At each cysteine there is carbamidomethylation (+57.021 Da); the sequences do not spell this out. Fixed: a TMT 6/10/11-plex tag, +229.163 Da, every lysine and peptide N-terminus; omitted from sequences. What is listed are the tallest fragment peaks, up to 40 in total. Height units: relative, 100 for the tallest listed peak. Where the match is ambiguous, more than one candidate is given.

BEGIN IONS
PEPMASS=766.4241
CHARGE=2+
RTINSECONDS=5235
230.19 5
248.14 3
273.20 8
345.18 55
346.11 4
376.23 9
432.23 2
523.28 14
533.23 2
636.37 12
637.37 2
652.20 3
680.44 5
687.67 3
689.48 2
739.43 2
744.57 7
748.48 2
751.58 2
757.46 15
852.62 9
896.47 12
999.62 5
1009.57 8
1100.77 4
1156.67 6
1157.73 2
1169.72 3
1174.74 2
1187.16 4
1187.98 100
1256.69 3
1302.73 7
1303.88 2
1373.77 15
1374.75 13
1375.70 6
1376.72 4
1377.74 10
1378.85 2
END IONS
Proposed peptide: N(deam)STFSEIFK, almost certain, 99%
Mods: deamidation on N1 | Elemental formula: C65[13C]8H112N12[15N]2O21 | Calculated mass: 1530.8336 Da | Share of listed intensity explained: 72% | Cleavages seen: 7 of 8 | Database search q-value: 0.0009 | Protein match: Transketolase (TKT, P29401) | Precursor neutral mass: 1530.834 Da | Stretches of unproven order: S5-E6
Peaks accounted for:
| m/z | ion |
|---|---|
| 1187.98 | y8 |
| 345.18 | b1 |
| 757.46 | p-H2O^2 |
| 523.28 | y2 |
| 636.37 | y3 |
| 896.47 | b6 |
| 376.23 | y1 |
| 852.62 | y5 |
| 1009.57 | b7 |
| 1156.67 | b8 |
| 999.62 | y6 |
| 680.44 | b4 |
| 1100.77 | y7 |
| 1169.72 | y8-H2O |
| 739.43 | a5 |
| 533.23 | b3 |
| 432.23 | b2 |
| 1157.73 | b8 isotope |
| 748.48 | y4-NH3 |
| 637.37 | y3 isotope |

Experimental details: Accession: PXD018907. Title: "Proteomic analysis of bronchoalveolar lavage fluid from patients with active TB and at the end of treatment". Species: Homo sapiens. BALF supernatant filtered, concentrated, albumin/IgG depleted, acetone precipitated, FASP trypsin digestion, TMT 10-plex labelling, pooled, C18 StageTip high-pH fractionation (10 fractions); nanoLC C18, Orbitrap Fusion Lumos, positive DDA SPS-MS3. Recorded for this sample: material: bronchoalveolar lavage fluid supernatant; mixed groups: active TB pretreatment and end of treatment in one TMT set; extract: albumin and IgG depleted, C18 StageTip fractionated peptides; fraction: fraction 6. Protein digestion was performed with trypsin. The fragmentation method was CID, and the measurements were made on Orbitrap Fusion Lumos. Fragment tolerance: 0.5 m/z.